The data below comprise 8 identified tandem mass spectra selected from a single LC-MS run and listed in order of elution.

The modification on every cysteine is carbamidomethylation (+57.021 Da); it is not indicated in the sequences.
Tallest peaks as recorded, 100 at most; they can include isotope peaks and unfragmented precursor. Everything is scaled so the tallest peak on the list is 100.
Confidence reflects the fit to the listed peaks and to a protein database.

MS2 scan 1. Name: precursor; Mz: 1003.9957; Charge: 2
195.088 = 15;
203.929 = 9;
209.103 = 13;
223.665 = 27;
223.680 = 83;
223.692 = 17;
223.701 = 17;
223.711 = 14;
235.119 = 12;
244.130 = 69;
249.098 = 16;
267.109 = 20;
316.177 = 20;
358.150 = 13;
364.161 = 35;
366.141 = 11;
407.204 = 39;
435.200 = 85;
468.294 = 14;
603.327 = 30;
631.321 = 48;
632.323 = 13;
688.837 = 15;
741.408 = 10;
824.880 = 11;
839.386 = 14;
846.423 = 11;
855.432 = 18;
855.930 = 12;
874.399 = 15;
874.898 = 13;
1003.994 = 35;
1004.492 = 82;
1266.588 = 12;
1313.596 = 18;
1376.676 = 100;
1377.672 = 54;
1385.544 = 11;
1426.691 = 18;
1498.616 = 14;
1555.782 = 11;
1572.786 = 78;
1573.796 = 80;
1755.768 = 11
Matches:
1. APEHPVPTGHQDSWHALK (0.90)
Mods: none
Elemental formula: C90H131N27O26
Taxon: Cajanus cajan
Fragment matches: 468.294 -> y4+ | 741.408 -> y6+ | 1376.676 -> y12+ | 688.837 -> y12++ | 1572.786 -> y14+ | 855.432 -> y15++ | 435.200 -> b4+ | 631.321 -> b6+ | 1266.588 -> b12+ | 874.399 -> b16++ | 1555.782 -> y14-NH3+ | 846.423 -> y15-H2O++ | 407.204 -> a4+ | 603.327 -> a6+ | 1003.994 -> prec++ | 195.088 -> internal-GH | 209.103 -> internal-HA | 235.119 -> internal-HP | 249.098 -> internal-EH-H2O | 267.109 -> internal-EH | 364.161 -> internal-PEH | 632.323 -> b6+ isotope | 855.930 -> y15++ isotope | 874.898 -> b16++ isotope | 1004.492 -> prec++ isotope | 1377.672 -> y12+ isotope | 1573.796 -> y14+ isotope

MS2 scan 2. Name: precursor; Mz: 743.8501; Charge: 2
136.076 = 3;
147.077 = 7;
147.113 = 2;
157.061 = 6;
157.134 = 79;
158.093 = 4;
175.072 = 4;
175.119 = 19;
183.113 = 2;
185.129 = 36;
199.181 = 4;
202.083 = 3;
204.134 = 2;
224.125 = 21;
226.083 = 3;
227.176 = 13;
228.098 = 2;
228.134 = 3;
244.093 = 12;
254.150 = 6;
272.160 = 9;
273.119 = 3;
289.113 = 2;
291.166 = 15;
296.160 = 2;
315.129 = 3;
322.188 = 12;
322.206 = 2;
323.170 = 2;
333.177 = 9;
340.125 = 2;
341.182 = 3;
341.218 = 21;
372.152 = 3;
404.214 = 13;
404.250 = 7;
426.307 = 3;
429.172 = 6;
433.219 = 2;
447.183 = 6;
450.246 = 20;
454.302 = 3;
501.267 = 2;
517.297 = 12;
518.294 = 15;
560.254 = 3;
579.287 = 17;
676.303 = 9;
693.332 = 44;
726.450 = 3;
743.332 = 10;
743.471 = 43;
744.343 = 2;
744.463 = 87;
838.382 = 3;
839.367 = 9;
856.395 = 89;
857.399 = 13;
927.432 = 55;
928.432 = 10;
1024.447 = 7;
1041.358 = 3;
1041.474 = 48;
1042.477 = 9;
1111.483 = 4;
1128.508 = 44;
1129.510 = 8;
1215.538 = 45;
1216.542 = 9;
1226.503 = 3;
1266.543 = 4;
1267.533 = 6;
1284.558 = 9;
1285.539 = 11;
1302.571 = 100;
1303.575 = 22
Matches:
1. AISSSNAYNEQFR (0.99)
Mods: none
Elemental formula: C63H95N19O23
Taxon: Cajanus cajan
Fragment matches: 175.119 -> y1+ | 322.188 -> y2+ | 450.246 -> y3+ | 579.287 -> y4+ | 693.332 -> y5+ | 856.395 -> y6+ | 927.432 -> y7+ | 1041.474 -> y8+ | 1128.508 -> y9+ | 1215.538 -> y10+ | 1302.571 -> y11+ | 185.129 -> b2+ | 272.160 -> b3+ | 158.093 -> y1-NH3+ | 433.219 -> y3-NH3+ | 676.303 -> y5-NH3+ | 838.382 -> y6-H2O+ | 839.367 -> y6-NH3+ | 1024.447 -> y8-NH3+ | 1111.483 -> y9-NH3+ | 1284.558 -> y11-H2O+ | 1285.539 -> y11-NH3+ | 254.150 -> b3-H2O+ | 341.182 -> b4-H2O+ | 157.134 -> a2+ | 147.077 -> internal-SS-CO | 157.061 -> internal-SS-H2O | 175.072 -> internal-SS | 202.083 -> internal-SN | 226.083 -> internal-NE-H2O | 244.093 -> internal-NE | 273.119 -> internal-SNA | 289.113 -> internal-SSN | 372.152 -> internal-NEQ | 136.076 -> imm(Y) | 857.399 -> y6+ isotope | 928.432 -> y7+ isotope | 1042.477 -> y8+ isotope | 1129.510 -> y9+ isotope | 1216.542 -> y10+ isotope | 1303.575 -> y11+ isotope

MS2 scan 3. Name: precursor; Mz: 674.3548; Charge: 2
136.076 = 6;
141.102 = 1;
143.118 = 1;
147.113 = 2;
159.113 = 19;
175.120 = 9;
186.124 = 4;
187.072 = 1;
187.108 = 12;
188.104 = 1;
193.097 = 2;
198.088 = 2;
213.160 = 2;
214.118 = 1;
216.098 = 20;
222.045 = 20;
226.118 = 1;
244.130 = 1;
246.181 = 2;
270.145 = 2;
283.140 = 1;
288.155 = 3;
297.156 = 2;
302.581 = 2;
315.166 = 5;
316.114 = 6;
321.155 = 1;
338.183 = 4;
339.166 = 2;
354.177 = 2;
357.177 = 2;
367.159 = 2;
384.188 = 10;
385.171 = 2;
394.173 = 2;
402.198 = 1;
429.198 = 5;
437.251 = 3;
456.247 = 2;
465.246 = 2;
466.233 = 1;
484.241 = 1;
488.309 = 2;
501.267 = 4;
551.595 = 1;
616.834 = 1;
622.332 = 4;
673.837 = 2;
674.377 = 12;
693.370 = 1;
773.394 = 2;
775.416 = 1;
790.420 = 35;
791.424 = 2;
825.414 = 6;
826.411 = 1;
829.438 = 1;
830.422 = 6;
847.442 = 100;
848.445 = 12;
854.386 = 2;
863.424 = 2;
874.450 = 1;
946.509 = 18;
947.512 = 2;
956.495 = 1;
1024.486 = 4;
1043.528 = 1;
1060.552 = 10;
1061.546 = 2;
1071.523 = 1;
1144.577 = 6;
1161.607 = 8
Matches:
1. SVTNVGPANAVYR (0.99)
Mods: none
Elemental formula: C58H94N18O19
Taxon: Cajanus cajan
Fragment matches: 175.120 -> y1+ | 338.183 -> y2+ | 437.251 -> y3+ | 622.332 -> y5+ | 693.370 -> y6+ | 790.420 -> y7+ | 847.442 -> y8+ | 946.509 -> y9+ | 1060.552 -> y10+ | 1161.607 -> y11+ | 187.108 -> b2+ | 288.155 -> b3+ | 402.198 -> b4+ | 501.267 -> b5+ | 321.155 -> y2-NH3+ | 773.394 -> y7-NH3+ | 830.422 -> y8-NH3+ | 465.246 -> y9-NH3++ | 1043.528 -> y10-NH3+ | 1144.577 -> y11-NH3+ | 270.145 -> b3-H2O+ | 384.188 -> b4-H2O+ | 385.171 -> b4-NH3+ | 484.241 -> b5-NH3+ | 159.113 -> a2+ | 186.124 -> internal-NV-CO | 188.104 -> internal-TN-CO | 198.088 -> internal-TN-H2O | 214.118 -> internal-NV | 216.098 -> internal-TN | 226.118 -> internal-GPA | 283.140 -> internal-PAN | 297.156 -> internal-VTN-H2O | 315.166 -> internal-VTN | 354.177 -> internal-PANA | 136.076 -> imm(Y) | 791.424 -> y7+ isotope | 848.445 -> y8+ isotope | 947.512 -> y9+ isotope | 1061.546 -> y10+ isotope

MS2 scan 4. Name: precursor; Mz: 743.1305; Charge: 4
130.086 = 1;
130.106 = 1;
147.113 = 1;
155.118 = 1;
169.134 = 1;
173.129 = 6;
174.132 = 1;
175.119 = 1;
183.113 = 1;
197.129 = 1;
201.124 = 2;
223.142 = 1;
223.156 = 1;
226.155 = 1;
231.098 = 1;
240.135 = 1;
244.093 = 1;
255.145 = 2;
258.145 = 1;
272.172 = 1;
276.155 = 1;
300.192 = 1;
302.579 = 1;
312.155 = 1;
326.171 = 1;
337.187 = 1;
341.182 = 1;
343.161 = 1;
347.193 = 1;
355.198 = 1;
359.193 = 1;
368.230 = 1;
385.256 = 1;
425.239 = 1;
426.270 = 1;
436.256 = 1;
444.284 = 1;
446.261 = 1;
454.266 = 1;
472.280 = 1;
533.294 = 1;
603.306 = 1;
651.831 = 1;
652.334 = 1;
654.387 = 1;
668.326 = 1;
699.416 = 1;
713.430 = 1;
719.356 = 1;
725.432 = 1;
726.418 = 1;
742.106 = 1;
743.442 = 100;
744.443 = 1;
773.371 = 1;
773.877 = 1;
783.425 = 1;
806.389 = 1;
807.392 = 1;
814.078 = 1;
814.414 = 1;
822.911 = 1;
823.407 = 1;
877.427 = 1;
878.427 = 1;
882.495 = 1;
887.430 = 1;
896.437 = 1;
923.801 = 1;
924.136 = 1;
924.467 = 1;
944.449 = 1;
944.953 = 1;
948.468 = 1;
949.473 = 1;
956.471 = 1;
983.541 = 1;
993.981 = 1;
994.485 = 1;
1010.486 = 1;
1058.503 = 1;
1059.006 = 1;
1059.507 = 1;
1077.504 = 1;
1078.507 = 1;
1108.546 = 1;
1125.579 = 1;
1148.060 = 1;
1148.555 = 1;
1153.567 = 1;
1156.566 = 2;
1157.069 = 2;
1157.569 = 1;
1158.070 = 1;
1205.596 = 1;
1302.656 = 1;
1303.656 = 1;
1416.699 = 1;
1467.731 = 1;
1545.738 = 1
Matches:
1. TVVTEKPVEVNEVENPKEAASGESVAEK (0.99)
Mods: none
Elemental formula: C126H209N33O49
Taxon: Cajanus cajan
Fragment matches: 147.113 -> y1+ | 276.155 -> y2+ | 347.193 -> y3+ | 446.261 -> y4+ | 533.294 -> y5+ | 719.356 -> y7+ | 806.389 -> y8+ | 877.427 -> y9+ | 948.468 -> y10+ | 1077.504 -> y11+ | 1205.596 -> y12+ | 603.306 -> y12++ | 1302.656 -> y13+ | 651.831 -> y13++ | 1416.699 -> y14+ | 1545.738 -> y15+ | 773.371 -> y15++ | 822.911 -> y16++ | 887.430 -> y17++ | 944.449 -> y18++ | 993.981 -> y19++ | 1058.503 -> y20++ | 1156.566 -> y22++ | 814.078 -> y23+++ | 923.801 -> y26+++ | 201.124 -> b2+ | 300.192 -> b3+ | 983.541 -> b9+ | 130.086 -> y1-NH3+ | 258.145 -> y2-H2O+ | 1148.060 -> y22-NH3++ | 183.113 -> b2-H2O+ | 173.129 -> a2+ | 169.134 -> internal-PV-CO | 197.129 -> internal-PV | 226.155 -> internal-KP | 231.098 -> internal-TE | 244.093 -> internal-NE | 326.171 -> internal-PVE | 337.187 -> internal-EKP-H2O | 341.182 -> internal-TEK-H2O | 343.161 -> internal-EVN | 355.198 -> internal-EKP | 359.193 -> internal-TEK | 425.239 -> internal-PVEV | 454.266 -> internal-EKPV | 668.326 -> internal-PVEVNE | 174.132 -> a2+ isotope | 652.334 -> y13++ isotope | 773.877 -> y15++ isotope | 807.392 -> y8+ isotope | 814.414 -> y23+++ isotope | 823.407 -> y16++ isotope | 878.427 -> y9+ isotope | 924.136 -> y26+++ isotope | 924.467 -> y26+++ 2nd isotope | 944.953 -> y18++ isotope | 949.473 -> y10+ isotope | 994.485 -> y19++ isotope | 1059.006 -> y20++ isotope | 1059.507 -> y20++ 2nd isotope | 1078.507 -> y11+ isotope | 1148.555 -> y22-NH3++ isotope | 1157.069 -> y22++ isotope | 1157.569 -> y22++ 2nd isotope | 1158.070 -> y22++ 3rd isotope | 1303.656 -> y13+ isotope

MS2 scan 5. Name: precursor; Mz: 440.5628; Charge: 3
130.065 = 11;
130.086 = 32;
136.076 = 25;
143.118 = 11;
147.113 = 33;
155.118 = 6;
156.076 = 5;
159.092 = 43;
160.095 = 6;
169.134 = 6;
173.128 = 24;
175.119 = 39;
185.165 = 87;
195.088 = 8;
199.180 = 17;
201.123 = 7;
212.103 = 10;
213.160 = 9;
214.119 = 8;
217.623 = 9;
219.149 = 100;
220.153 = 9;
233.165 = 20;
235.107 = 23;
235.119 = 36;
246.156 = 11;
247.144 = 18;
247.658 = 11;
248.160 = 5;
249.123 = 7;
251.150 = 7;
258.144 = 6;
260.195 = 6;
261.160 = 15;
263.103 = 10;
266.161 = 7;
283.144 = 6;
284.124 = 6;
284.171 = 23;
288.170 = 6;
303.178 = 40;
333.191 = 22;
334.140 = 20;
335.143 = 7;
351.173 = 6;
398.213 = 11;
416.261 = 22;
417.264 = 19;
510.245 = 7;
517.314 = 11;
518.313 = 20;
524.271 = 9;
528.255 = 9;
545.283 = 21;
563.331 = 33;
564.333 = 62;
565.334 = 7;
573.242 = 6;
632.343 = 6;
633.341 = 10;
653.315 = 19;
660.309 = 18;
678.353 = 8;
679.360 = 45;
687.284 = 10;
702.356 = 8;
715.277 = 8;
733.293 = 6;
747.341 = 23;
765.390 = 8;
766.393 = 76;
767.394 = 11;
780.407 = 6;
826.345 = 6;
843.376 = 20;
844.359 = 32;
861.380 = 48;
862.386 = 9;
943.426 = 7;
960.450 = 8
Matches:
1. VIFVNSDFNHK (0.99)
Mods: none
Elemental formula: C61H90N16O17
Fragment matches: 147.113 -> y1+ | 284.171 -> y2+ | 398.213 -> y3+ | 545.283 -> y4+ | 660.309 -> y5+ | 747.341 -> y6+ | 861.380 -> y7+ | 960.450 -> y8+ | 213.160 -> b2+ | 130.086 -> y1-NH3+ | 266.161 -> y2-H2O+ | 528.255 -> y4-NH3+ | 843.376 -> y7-H2O+ | 844.359 -> y7-NH3+ | 943.426 -> y8-NH3+ | 185.165 -> a2+ | 862.386 -> y7+ isotope

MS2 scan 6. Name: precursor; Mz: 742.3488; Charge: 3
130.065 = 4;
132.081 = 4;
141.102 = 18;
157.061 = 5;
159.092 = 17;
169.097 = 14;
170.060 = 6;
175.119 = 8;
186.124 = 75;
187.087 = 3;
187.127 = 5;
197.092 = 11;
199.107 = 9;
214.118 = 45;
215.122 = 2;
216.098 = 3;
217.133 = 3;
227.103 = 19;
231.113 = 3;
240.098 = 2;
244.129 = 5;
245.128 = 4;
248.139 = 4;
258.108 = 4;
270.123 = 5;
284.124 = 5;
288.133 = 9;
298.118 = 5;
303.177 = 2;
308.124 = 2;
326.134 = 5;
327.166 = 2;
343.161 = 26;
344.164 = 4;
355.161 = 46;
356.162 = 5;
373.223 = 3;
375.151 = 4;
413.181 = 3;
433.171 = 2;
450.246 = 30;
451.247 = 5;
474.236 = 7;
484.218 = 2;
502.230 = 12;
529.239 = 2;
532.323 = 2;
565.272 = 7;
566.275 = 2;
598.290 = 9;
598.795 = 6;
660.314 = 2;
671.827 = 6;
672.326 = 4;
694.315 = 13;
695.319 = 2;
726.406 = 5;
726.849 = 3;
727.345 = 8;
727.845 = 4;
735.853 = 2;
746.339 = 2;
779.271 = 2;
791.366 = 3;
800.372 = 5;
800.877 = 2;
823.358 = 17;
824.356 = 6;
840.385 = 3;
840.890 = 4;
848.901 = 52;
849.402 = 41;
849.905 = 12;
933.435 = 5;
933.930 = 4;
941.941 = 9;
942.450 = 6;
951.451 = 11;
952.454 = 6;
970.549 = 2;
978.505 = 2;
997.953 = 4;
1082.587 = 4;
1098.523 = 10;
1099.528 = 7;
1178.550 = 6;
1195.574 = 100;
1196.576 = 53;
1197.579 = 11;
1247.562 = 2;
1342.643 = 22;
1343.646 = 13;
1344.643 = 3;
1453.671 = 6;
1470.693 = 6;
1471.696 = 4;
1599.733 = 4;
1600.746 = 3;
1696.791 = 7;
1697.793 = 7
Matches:
1. NVEWPEQFPFKEEDFQR (0.99)
Mods: none
Elemental formula: C103H141N25O31
Taxon: Cajanus cajan
Fragment matches: 175.119 -> y1+ | 303.177 -> y2+ | 450.246 -> y3+ | 565.272 -> y4+ | 694.315 -> y5+ | 823.358 -> y6+ | 951.451 -> y7+ | 1098.523 -> y8+ | 1195.574 -> y9+ | 598.290 -> y9++ | 1342.643 -> y10+ | 671.827 -> y10++ | 1470.693 -> y11+ | 735.853 -> y11++ | 1599.733 -> y12+ | 800.372 -> y12++ | 1696.791 -> y13+ | 848.901 -> y13++ | 941.941 -> y14++ | 214.118 -> b2+ | 343.161 -> b3+ | 529.239 -> b4+ | 933.435 -> y7-H2O+ | 1178.550 -> y9-NH3+ | 1453.671 -> y11-NH3+ | 726.849 -> y11-H2O++ | 727.345 -> y11-NH3++ | 791.366 -> y12-H2O++ | 840.385 -> y13-NH3++ | 997.953 -> y15-NH3++ | 197.092 -> b2-NH3+ | 326.134 -> b3-NH3+ | 186.124 -> a2+ | 199.107 -> internal-PE-CO | 217.133 -> internal-FP-CO | 227.103 -> internal-PE | 240.098 -> internal-EQ-H2O | 245.128 -> internal-FP | 258.108 -> internal-EQ | 355.161 -> internal-PEQ | 373.223 -> internal-PFK | 413.181 -> internal-EWP | 502.230 -> internal-PEQF | 746.339 -> internal-PFKEED | 159.092 -> imm(W) | 187.127 -> a2+ isotope | 215.122 -> b2+ isotope | 344.164 -> b3+ isotope | 356.162 -> internal-PEQ isotope | 451.247 -> y3+ isotope | 566.275 -> y4+ isotope | 598.795 -> y9++ isotope | 672.326 -> y10++ isotope | 695.319 -> y5+ isotope | 727.845 -> y11-NH3++ isotope | 800.877 -> y12++ isotope | 824.356 -> y6+ isotope | 840.890 -> y13-NH3++ isotope | 849.402 -> y13++ isotope | 849.905 -> y13++ 2nd isotope | 942.450 -> y14++ isotope | 952.454 -> y7+ isotope | 1099.528 -> y8+ isotope | 1196.576 -> y9+ isotope | 1197.579 -> y9+ 2nd isotope | 1343.646 -> y10+ isotope | 1344.643 -> y10+ 2nd isotope | 1471.696 -> y11+ isotope | 1600.746 -> y12+ isotope | 1697.793 -> y13+ isotope

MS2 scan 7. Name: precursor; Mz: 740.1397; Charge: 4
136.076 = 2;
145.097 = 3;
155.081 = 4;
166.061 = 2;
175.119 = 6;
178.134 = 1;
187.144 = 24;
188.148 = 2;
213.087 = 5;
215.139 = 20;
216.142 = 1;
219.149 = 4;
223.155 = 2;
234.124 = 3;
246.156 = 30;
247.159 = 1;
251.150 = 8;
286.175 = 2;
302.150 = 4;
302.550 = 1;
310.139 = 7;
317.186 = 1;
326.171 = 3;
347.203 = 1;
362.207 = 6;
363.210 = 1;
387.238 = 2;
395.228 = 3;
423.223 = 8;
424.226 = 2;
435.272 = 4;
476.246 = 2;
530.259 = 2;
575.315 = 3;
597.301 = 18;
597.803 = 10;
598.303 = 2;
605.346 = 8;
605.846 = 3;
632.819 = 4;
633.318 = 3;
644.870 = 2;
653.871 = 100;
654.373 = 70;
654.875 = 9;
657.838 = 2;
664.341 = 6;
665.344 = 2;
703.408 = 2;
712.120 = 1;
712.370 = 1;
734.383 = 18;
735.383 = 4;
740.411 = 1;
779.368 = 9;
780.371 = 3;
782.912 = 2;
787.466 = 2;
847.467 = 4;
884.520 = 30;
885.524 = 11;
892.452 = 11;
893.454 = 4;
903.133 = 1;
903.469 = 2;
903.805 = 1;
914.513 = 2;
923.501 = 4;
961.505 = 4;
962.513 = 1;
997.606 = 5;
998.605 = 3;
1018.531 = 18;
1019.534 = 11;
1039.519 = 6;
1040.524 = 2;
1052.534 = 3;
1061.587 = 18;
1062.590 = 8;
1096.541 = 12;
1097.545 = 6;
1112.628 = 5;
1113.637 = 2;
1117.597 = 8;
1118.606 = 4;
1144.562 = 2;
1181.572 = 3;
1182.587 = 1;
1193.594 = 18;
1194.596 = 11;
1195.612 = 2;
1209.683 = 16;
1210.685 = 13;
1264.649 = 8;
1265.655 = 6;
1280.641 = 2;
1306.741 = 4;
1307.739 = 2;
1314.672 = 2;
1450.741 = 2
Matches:
1. LHYSDSDRIPPIIGLVEEGYKVEATR (0.90)
Mods: none
Elemental formula: C132H209N35O42
Taxon: Cajanus cajan
Fragment matches: 175.119 -> y1+ | 347.203 -> y3+ | 476.246 -> y4+ | 575.315 -> y5+ | 703.408 -> y6+ | 923.501 -> y8+ | 1052.534 -> y9+ | 1181.572 -> y10+ | 1280.641 -> y11+ | 1450.741 -> y13+ | 903.133 -> y24+++ | 251.150 -> b2+ | 782.912 -> b14++ | 1061.587 -> y19-H2O++ | 223.155 -> a2+ | 136.076 -> imm(Y) | 903.469 -> y24+++ isotope | 903.805 -> y24+++ 2nd isotope
Further peaks fit a co-eluting peptide: TAPPDLPSLLLDAR [z=2] - 246.156 -> y2+ | 787.466 -> y7+ | 884.520 -> y8+ | 997.606 -> y9+ | 1112.628 -> y10+ | 1209.683 -> y11+ | 1306.741 -> y12+

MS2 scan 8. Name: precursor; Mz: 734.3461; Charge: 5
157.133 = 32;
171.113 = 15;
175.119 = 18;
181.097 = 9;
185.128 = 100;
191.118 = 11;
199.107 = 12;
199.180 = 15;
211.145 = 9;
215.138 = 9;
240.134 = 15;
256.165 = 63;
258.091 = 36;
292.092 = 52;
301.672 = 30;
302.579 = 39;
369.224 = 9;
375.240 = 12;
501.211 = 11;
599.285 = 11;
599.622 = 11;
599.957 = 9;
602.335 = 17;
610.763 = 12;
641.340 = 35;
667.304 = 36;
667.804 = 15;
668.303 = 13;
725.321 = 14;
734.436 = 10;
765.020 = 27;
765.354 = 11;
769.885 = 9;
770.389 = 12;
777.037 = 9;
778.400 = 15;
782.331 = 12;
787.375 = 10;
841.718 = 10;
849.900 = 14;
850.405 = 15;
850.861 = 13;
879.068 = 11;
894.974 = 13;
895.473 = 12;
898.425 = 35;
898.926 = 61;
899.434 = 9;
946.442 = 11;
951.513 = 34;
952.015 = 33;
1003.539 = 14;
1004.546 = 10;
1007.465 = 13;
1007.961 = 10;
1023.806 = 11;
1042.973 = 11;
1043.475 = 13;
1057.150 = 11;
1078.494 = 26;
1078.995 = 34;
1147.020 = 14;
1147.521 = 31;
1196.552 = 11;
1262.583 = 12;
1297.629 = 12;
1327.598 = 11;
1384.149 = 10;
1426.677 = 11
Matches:
1. LAAFPTACALEMVHAASLIHDDLPCMDDSPSRR (0.90)
Mods: only the fixed ones
Elemental formula: C155H247N45O50S4
Taxon: Cajanus cajan
Fragment matches: 175.119 -> y1+ | 602.335 -> y5+ | 301.672 -> y5++ | 610.763 -> y10++ | 667.304 -> y11++ | 782.331 -> y13++ | 850.861 -> y14++ | 1007.465 -> y17++ | 1042.973 -> y18++ | 1078.494 -> y19++ | 1147.020 -> y20++ | 765.020 -> y20+++ | 1196.552 -> y21++ | 841.718 -> y22+++ | 185.128 -> b2+ | 256.165 -> b3+ | 157.133 -> a2+ | 501.211 -> internal-PTACA | 667.804 -> y11++ isotope | 668.303 -> y11++ 2nd isotope | 765.354 -> y20+++ isotope | 1007.961 -> y17++ isotope | 1043.475 -> y18++ isotope | 1078.995 -> y19++ isotope | 1147.521 -> y20++ isotope

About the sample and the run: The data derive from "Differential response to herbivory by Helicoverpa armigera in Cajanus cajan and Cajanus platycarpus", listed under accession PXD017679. Species sampled: Cajanus cajan. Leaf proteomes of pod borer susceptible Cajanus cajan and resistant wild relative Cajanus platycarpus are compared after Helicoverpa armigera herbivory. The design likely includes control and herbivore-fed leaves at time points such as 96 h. Sample details: material: leaf. Cleavage enzyme: trypsin. The experiment used Q Exactive HF as its mass spectrometer.